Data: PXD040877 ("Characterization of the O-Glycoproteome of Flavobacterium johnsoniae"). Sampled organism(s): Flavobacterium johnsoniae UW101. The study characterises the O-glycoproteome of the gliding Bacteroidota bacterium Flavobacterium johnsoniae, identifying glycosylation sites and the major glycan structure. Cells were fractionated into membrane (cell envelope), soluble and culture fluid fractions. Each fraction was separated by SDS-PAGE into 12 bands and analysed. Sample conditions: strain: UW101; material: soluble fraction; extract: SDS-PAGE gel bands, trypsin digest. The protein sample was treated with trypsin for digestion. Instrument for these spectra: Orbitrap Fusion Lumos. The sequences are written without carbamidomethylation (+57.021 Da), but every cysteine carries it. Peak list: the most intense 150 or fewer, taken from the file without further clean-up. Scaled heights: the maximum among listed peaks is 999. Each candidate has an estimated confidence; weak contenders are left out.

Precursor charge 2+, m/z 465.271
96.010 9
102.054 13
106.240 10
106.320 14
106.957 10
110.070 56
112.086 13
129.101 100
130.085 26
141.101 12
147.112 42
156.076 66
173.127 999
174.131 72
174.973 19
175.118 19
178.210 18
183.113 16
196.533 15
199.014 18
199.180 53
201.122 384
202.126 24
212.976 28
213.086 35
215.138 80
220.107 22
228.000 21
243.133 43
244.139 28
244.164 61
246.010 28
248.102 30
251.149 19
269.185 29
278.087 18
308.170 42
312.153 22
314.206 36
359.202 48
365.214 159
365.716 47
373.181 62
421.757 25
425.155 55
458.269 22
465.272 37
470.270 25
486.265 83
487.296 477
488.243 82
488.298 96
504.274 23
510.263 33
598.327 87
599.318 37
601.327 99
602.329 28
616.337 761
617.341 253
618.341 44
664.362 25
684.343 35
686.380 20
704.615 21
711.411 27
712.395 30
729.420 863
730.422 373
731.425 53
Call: SLIESRPK (prob. 0.99)
Molecular formula: C40H72N12O13; Bond coverage: 6 of 7; Organism: Flavobacterium johnsoniae; Stretches of unproven order: S5-R6
Marked peaks:
102.05	imm E
112.09	imm R-NH3
129.10	y1-H2O
130.09	y1-NH3
147.11	y1
173.13	a2
174.13	a2 isotope
183.11	b2-H2O
201.12	b2
202.13	b2 isotope
215.14	internal-IE-CO
243.13	internal-IE
244.14	internal-SR
244.16	y2
314.21	b3
365.21	y6++
365.72	y6++ isotope
373.18	internal-ESR
421.76	y7++
465.27	parent++
470.27	y4-NH3
486.27	internal-IESR
487.30	y4
488.30	y4 isotope
598.33	y5-H2O
616.34	y5
617.34	y5 isotope
618.34	y5 2nd isotope
686.38	b6
711.41	y6-H2O
712.40	y6-NH3
729.42	y6
730.42	y6 isotope
731.43	y6 2nd isotope